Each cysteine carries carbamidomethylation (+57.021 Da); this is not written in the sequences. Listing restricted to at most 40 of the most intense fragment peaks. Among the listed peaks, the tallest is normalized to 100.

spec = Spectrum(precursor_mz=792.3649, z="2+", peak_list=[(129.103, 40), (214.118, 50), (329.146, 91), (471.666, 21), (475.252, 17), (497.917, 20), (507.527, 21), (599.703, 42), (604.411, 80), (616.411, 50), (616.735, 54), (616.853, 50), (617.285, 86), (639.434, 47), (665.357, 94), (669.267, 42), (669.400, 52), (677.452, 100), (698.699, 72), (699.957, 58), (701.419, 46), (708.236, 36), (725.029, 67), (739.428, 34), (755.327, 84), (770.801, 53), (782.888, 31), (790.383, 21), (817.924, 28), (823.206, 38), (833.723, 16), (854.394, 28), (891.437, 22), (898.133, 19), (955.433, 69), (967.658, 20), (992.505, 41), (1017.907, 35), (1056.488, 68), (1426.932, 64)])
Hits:
  VNDAQTTVTDGM[Oxidation]TSK: 90%
Modifications: oxidation on M12 | Molecular formula: C62H106N18O28S | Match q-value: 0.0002 | Source protein: Kinesin-like protein (Tb08.26A17.630, Q57XC6) | Protein's organism: Trypanosoma brucei
Fragment annotation:
y1-18 129.10
b2 214.12
b3 329.15
y5-64 475.25
y7 755.33
y8 854.39
y9-64 891.44
y9 955.43
y10 1056.49

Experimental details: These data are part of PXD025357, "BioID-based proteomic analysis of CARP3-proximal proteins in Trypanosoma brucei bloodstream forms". Sampled organism(s): Trypanosoma brucei. The sample: material: cells; time: bloodstream form. Digest: trypsin. MS/MS acquired on Q Exactive. Processing: isotope clusters collapsed and converted to charge 1; other peaks left as measured.